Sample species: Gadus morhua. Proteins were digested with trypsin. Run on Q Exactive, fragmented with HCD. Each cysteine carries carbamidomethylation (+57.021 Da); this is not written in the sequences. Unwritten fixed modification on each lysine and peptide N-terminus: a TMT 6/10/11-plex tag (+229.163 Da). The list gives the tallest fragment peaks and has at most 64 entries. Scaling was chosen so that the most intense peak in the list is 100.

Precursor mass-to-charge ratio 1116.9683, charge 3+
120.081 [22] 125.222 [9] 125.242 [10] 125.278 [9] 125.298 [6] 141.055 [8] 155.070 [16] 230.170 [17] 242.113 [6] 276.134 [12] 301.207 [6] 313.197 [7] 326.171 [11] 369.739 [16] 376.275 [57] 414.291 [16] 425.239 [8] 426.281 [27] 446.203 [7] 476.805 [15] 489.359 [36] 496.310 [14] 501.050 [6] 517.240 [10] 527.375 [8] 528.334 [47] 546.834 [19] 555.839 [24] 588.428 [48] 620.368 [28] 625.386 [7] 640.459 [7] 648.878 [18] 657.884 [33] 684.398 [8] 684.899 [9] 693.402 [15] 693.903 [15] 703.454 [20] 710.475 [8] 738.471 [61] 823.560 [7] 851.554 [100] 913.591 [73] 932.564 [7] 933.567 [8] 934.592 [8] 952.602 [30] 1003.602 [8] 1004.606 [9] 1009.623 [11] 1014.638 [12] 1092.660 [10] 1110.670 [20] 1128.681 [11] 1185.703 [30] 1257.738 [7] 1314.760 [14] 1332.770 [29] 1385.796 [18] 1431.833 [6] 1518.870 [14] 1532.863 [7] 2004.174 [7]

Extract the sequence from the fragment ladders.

Since the precursor at m/z 1116.9683 has charge 3+, its neutral mass is 3347.883 Da.

We read the y series from the C-terminus, starting from water plus a proton (19.018):
y1 376.275: +357.257 = K(+229.16)
y2 489.359: +113.084 = L/I
y3 588.428: +99.069 = V
y4 703.454: +115.026 = D
y6 913.591: +210.137 = tentatively L/I + P, order unknown
y7 1014.638: +101.047 = T
y8 1128.681: +114.043 = N
y9 1185.703: +57.022 = G
y10 1332.770: +147.067 = F
y11 1431.833: +99.063 = V
y12 1518.870: +87.037 = S
Whole peptide (MH+) minus the last y ion: 1830.02 = an unread stretch

b ladder, read from the N-terminal end, beginning with a proton (1.007):
b1 301.207: +300.200 = A with the terminal +229.16
b2 414.291: +113.084 = L/I
b3 528.334: +114.043 = N
b4 625.386: +97.052 = P
b5 738.471: +113.085 = L/I
b6 851.554: +113.083 = L/I
b7 952.602: +101.048 = T
b8 1009.623: +57.021 = G
b9 1110.670: +101.047 = T
b10 1257.738: +147.068 = F
b11 1314.760: +57.022 = G
b12 1385.796: +71.036 = A
b13 1532.863: +147.067 = F

The complement of y 1518.870 lies 298.16 from b 1532.863: an unread stretch

Partial sequence: ALNPLLTGTFGAF(298.16 Da)SVFGNT(210.137 Da)DVLK. Each L may be isoleucine.

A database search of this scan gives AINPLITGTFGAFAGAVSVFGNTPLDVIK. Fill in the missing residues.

298.16 Da is AGAV, whose residues add up to 298.164.
210.137 Da is PL, whose residues add up to 210.137.
Its calculated mass is 3347.890 Da, and the precursor gives 3347.883.

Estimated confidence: confident, 99%
Fragment assignments: b(6)+ = 851.554, y(6)+ = 913.591, b(5)+ = 738.471, y(1)+ = 376.275, y(3)+ = 588.428, b(3)+ = 528.334, y(2)+ = 489.359, y(10)-H2O++ = 657.884, b(7)+ = 952.602, y(9)+ = 1185.703, y(10)+ = 1332.770, y(8)-H2O++ = 555.839, immonium F = 120.081, b(9)+ = 1110.670, y(4)+ = 703.454, b(12)+ = 1385.796, whole tag = 230.170, b(2)+ = 414.291, y(12)+ = 1518.870, b(11)+ = 1314.760, internal FGA = 276.134, y(7)+ = 1014.638, b(8)+ = 1009.623, internal PLD = 326.171, y(8)+ = 1128.681, b(9)-H2O+ = 1092.660, b(7)-H2O+ = 934.592, internal PLDV = 425.239, a(5)+ = 710.475, b(10)+ = 1257.738, b(13)+ = 1532.863, a(6)+ = 823.560, b(4)+ = 625.386, y(11)+ = 1431.833, b(1)+ = 301.207